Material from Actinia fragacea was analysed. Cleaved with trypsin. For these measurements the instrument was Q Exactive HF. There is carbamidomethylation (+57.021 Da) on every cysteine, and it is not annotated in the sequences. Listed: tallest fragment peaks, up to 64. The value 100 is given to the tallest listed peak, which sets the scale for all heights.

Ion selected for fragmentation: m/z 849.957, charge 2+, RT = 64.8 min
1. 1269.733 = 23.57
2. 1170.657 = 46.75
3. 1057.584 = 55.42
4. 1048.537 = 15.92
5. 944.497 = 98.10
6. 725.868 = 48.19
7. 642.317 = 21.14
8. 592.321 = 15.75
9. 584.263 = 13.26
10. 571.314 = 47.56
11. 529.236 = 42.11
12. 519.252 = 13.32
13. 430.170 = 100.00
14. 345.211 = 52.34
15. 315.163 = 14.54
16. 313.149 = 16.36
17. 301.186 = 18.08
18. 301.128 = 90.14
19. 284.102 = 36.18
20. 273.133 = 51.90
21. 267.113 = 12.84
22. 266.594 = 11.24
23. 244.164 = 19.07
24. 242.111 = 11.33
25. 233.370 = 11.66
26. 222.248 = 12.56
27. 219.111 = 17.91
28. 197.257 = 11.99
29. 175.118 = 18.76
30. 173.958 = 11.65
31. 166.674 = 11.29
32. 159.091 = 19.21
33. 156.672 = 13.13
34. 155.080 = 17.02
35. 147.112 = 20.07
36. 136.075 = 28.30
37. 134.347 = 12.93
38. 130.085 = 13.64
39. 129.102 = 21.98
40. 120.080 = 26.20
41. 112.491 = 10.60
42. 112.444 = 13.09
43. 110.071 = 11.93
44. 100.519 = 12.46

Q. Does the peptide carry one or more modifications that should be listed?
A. The answer is no.

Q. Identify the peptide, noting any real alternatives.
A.
1. NWEVLIGSDQIVTPK (0.99)

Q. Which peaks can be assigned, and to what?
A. 430.170 = b3 | 944.497 = y9 | 301.128 = b2 | 1057.584 = y10 | 345.211 = y3 | 273.133 = a2 | 1170.657 = y11 | 529.236 = b4 | 284.102 = b2-NH3 | 1269.733 = y12 | 129.102 = y1-H2O | 642.317 = b5 | 147.112 = y1 | 159.091 = Imm-W | 244.164 = y2 | 130.085 = y1-NH3

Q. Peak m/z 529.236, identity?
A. m/z 529.236 corresponds to b4, i.e. the first 4 residues (NWEV), charge 1+.